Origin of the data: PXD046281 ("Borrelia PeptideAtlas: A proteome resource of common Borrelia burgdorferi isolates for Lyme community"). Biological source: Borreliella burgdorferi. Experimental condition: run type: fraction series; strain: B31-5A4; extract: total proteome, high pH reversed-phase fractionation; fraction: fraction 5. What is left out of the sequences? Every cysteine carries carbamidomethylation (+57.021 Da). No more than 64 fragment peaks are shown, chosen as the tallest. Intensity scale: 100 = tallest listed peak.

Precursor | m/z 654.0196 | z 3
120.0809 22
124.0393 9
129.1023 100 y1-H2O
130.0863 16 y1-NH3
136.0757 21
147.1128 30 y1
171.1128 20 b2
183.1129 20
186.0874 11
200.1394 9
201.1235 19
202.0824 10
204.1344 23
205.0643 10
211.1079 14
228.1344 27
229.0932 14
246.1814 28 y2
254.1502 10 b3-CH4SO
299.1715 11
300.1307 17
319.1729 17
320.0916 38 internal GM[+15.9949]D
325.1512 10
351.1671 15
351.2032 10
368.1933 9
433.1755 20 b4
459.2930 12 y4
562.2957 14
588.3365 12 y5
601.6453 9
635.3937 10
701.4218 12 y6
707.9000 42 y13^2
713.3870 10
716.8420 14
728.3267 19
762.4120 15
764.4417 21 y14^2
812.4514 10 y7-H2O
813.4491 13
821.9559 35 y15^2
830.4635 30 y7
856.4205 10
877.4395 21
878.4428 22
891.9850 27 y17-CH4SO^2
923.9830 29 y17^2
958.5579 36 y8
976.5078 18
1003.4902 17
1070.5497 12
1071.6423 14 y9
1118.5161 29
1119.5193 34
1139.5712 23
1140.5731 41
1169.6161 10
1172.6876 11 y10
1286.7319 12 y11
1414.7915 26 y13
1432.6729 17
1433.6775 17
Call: IGM[+15.9949]DIGANTLKEIENVVK
Probability: 0.99
Modifications: oxidation on M3
Theoretical neutral mass: 1959.0347 Da
Precursor error: +1.2 ppm
Bonds covered: 15 of 17
Order taken from the database: G6-A7, N15-V16